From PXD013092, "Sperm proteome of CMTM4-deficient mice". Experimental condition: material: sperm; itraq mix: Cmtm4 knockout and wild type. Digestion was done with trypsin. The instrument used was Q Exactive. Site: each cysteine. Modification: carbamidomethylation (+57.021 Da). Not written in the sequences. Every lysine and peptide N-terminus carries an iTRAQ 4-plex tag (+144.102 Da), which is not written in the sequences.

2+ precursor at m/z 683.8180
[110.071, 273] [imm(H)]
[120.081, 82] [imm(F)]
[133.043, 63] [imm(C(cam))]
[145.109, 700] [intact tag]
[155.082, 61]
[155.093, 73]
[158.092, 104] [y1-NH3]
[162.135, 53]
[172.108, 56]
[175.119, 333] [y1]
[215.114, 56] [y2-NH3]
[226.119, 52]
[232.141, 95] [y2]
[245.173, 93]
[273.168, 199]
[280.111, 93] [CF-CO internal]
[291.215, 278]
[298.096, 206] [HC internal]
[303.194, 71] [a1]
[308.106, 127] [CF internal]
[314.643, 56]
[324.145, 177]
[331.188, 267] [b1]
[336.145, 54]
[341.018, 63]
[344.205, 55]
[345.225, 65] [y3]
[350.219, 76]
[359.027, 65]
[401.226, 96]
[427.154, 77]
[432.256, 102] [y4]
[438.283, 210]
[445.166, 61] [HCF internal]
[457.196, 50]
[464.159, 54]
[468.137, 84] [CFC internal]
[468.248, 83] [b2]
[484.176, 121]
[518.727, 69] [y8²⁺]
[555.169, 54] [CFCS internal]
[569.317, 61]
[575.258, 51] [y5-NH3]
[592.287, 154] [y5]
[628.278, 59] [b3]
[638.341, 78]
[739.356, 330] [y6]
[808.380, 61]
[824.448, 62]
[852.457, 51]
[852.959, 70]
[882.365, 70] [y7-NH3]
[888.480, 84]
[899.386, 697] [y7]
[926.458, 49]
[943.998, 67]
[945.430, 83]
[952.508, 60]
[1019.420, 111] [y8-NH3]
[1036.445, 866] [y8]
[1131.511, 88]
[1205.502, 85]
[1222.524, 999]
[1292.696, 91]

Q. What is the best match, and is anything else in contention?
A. WHCFCSLGR
Chance of being right: 99%
Next best: n/a